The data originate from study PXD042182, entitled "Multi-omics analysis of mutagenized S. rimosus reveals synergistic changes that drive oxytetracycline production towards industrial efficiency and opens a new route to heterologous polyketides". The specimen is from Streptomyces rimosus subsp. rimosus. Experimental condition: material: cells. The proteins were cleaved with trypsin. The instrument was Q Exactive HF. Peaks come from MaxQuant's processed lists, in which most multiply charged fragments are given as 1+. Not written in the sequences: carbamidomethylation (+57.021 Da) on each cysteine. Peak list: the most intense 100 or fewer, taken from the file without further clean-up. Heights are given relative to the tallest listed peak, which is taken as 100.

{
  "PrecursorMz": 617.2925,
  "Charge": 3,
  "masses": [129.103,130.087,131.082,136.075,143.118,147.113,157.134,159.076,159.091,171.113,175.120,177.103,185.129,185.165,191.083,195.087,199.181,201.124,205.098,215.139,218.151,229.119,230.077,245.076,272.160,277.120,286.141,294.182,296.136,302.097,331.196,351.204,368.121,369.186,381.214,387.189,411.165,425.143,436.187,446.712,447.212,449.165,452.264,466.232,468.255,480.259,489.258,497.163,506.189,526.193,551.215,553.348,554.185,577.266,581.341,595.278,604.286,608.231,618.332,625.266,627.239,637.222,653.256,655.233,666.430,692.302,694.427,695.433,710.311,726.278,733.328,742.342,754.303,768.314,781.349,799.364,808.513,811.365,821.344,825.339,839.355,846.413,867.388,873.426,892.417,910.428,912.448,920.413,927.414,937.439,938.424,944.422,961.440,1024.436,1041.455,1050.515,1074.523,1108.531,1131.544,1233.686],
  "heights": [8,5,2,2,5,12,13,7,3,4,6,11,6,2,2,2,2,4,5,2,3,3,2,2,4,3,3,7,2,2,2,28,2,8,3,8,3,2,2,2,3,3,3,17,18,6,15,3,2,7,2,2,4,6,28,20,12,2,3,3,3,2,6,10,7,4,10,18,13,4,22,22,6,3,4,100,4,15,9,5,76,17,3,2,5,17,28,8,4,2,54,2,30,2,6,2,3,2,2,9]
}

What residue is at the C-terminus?
Lysine, i.e. K.

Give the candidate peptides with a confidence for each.
1) ALTGHDDEVIGFEDGFK: 99%

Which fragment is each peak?
- y1, 147.113
- y2, 294.182
- y3, 351.204
- y4, 466.232
- y6, 742.342
- y7, 799.364
- y8, 912.448
- b2, 185.129
- b5, 480.259
- b7, 710.311
- b8, 839.355
- b9, 938.424
- b11, 1108.531
- y1-H2O, 129.103
- y1-NH3, 130.087
- y7-H2O, 781.349
- b7-H2O, 692.302
- b8-H2O, 821.344
- b9-H2O, 920.413
- a2, 157.134
- a5, 452.264
- a8, 811.365
- a9, 910.428
- int TG-CO, 131.082
- int IG-CO, 143.118
- int TG, 159.076
- int IG, 171.113
- int GF-CO, 177.103
- int GH, 195.087
- int EV-CO, 201.124
- int GF, 205.098
- int LT, 215.139
- int EV, 229.119
- int DE, 245.076
- int LTG, 272.160
- int FE, 277.120
- int TGH, 296.136
- int EDG, 302.097
- int HDD, 368.121
- int TGHD, 411.165
- int GHDD, 425.143
- int GFED, 449.165
- int HDDE, 497.163

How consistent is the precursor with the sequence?
Since the calculated m/z is 617.2916, the error works out to +1.4 ppm.

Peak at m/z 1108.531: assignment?
The peak at m/z 1108.531 belongs to b11, i.e. the first 11 residues (ALTGHDDEVIG), charge 1+.

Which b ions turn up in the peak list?
b2, b5, b7, b8, b9 and b11.